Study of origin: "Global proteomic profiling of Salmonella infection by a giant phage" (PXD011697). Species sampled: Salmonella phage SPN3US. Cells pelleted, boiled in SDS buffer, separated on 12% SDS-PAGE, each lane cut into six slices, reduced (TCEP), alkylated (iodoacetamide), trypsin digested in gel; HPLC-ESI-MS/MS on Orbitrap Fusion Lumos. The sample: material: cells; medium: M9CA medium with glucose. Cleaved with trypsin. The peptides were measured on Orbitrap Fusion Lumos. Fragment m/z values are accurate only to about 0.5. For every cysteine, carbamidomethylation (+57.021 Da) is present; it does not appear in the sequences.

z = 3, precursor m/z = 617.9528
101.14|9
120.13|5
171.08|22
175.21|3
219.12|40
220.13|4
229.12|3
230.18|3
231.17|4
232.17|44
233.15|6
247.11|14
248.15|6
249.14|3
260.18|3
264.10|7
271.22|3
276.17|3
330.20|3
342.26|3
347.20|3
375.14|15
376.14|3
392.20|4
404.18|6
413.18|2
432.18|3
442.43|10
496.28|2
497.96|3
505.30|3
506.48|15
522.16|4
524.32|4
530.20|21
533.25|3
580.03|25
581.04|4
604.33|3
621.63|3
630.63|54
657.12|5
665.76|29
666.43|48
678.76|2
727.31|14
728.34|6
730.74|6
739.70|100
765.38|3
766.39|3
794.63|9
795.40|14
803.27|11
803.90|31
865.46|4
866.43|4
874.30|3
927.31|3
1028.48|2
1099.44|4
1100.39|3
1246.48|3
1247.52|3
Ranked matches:
1) DMQFATFQRPPEGDGR 99%
Monoisotopic mass: 1850.8370 Da
Mass error: -0.2 ppm
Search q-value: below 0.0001
Protein: Putative major capsid protein (SPN3US_0075, G5DEG8)
Position in protein: 321-336
Taxon: Salmonella phage
Residues the ladder does not order: D1-M2, G13-D14
Peak annotations:
m/z 175.21: y1
m/z 232.17: y2
m/z 404.18: y4
m/z 533.25: y5
m/z 727.31: y7
m/z 442.43: y8++
m/z 506.48: y9++
m/z 580.03: y10++
m/z 630.63: y11++
m/z 665.76: y12++
m/z 739.70: y13++
m/z 803.27: y14++
m/z 247.11: b2
m/z 375.14: b3
m/z 522.16: b4
m/z 330.20: y3-NH3
m/z 865.46: y8-H2O
m/z 794.63: y14-H2O++
m/z 229.12: b2-H2O
m/z 219.12: a2
m/z 120.13: imm F
m/z 376.14: b3 13C
m/z 728.34: y7 13C